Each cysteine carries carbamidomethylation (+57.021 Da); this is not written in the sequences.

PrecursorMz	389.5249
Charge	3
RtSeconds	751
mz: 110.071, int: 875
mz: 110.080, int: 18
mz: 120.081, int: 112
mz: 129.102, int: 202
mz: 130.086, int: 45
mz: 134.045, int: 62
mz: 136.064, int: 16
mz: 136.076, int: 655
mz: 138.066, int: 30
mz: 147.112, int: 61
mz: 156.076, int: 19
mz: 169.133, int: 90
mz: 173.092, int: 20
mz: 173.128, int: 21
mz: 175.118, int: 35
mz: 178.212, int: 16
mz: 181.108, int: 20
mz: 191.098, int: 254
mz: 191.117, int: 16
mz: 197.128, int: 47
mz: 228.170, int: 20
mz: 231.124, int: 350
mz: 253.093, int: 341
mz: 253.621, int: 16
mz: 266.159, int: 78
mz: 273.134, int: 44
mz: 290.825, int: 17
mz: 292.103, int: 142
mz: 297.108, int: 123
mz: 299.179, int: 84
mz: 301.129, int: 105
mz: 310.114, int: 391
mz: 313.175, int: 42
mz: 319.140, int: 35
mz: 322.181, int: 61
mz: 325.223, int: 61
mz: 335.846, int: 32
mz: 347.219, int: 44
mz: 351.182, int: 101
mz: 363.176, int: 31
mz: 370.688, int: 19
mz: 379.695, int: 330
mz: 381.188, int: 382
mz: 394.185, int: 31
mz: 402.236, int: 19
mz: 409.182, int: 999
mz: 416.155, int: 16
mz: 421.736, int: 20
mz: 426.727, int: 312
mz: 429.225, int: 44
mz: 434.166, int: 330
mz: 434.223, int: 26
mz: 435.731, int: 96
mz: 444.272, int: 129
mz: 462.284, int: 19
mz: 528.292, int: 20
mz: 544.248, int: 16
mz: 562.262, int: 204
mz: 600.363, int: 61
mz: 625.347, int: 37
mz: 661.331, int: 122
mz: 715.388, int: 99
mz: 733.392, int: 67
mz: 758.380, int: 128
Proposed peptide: HDGVPVKHYD
Chance of being right: 0.99
Not ruled out: -
Explained intensity: 76%
Backbone bonds with an ion: 8 of 9
Neutral mass: 1165.553 Da
Specificity: one end was not made by the enzyme
Peaks accounted for: b4 (409.182), immonium H (110.071), immonium Y (136.076), b3 (310.114), a4 (381.188), b2 (253.093), y3 (434.166), y6++ (379.695), b8-H2O++ (426.727), y4 (562.262), b3-H2O (292.103), y6 (758.380), y2 (297.108), y5 (661.331), int HY (301.129), b7-H2O (715.388), b8++ (435.731), int VP-CO (169.133), int KH (266.159), b7 (733.392), y1 (134.045), int PVK (325.223), int VP (197.128), int HY-CO (273.134), y7++ (429.225), int PVKHY (625.347), int VK (228.170), int VKHY (528.292), y6-H2O++ (370.688), int PVKH (462.284), y3-H2O (416.155), b5++ (253.621), y4-H2O (544.248)

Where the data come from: Experimental condition: run type: standard; material: synthetic tryptic peptide pool. How were the spectra acquired? On Orbitrap Fusion ETD, using HCD. Source: synthetic peptides.